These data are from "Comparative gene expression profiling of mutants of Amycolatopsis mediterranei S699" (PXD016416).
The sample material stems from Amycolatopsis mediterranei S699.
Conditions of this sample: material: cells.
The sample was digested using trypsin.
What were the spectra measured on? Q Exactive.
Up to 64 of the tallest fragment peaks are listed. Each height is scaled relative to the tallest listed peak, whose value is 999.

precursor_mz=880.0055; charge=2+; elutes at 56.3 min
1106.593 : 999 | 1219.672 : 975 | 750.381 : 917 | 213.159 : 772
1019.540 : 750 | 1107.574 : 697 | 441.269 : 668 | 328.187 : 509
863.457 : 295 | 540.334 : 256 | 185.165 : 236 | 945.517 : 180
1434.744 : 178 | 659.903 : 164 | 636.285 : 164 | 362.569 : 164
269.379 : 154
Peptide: LVLDVLSGVLPYEVSR 0.90
Elemental formula: C81H135N19O24 | Error: +2.1 ppm | Intensity explained: 81% | From protein: ATPase (RAM_06020, A0A9R0NS93) | Taxon: Amycolatopsis mediterranei | Stretches of unproven order: L1-V2, L3-D4, G8-V9, P11-R16
Labelled peaks:
1106.593 : 999 = y(10) | 1219.672 : 975 = y(11) | 750.381 : 917 = y(6) | 213.159 : 772 = b(2)
1019.540 : 750 = y(9) | 1107.574 : 697 = ? | 441.269 : 668 = b(4) | 328.187 : 509 = internal VLD
863.457 : 295 = y(7) | 540.334 : 256 = b(5) | 185.165 : 236 = a(2) | 945.517 : 180 = y(8)-NH3
1434.744 : 178 = ? | 659.903 : 164 = ? | 636.285 : 164 = ? | 362.569 : 164 = ?
269.379 : 154 = ?